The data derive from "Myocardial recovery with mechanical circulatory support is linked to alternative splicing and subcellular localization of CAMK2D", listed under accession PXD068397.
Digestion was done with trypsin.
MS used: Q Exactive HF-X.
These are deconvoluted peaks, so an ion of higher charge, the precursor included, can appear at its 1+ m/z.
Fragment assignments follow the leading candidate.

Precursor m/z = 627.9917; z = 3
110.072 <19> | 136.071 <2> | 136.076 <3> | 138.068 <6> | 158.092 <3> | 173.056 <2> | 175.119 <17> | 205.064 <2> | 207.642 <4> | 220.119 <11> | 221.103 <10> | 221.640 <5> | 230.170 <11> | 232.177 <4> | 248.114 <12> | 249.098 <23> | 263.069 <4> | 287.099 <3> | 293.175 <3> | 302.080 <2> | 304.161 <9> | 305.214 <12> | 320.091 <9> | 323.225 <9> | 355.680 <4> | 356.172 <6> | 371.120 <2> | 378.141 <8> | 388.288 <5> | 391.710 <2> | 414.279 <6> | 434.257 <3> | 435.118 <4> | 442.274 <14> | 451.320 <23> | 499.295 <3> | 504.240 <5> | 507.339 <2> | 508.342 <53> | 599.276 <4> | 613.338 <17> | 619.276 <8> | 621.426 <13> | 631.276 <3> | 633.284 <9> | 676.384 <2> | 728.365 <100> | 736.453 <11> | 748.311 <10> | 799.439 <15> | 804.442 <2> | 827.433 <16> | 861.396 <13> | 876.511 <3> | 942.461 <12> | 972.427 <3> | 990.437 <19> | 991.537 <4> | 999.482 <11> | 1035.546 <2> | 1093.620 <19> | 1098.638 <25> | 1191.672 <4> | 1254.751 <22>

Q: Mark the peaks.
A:
110.07 Imm-H
173.06 DG internal
205.06 GM(+15.99) internal
221.64 b1(2+)
263.07 M(+15.99)D internal
287.10 GND internal
305.21 cleaved tag
320.09 DGM(+15.99) internal
355.68 b4-H2O(2+)
356.17 b4-NH3(2+)
414.28 a1
435.12 DGM(+15.99)D internal
442.27 b1
451.32 y1
499.30 b2
508.34 y2
613.34 b3
621.43 y3
631.28 b9(2+)
728.37 b4
736.45 y4
799.44 a5
827.43 b5
876.51 y6-CH4SO
942.46 b6
991.54 y7-CH4SO
999.48 b7

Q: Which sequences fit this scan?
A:
1. (+304.21)-HGNDVDGM(+15.99)DLGK(+304.21) (confidence 0.99)

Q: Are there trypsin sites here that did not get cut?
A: No missed sites.

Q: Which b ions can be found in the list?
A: b1, b2, b3, b4, b5, b6, b7 and b9.

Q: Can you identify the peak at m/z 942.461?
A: m/z 942.461 represents b6, namely the first 6 residues (HGNDVD), charge 1+.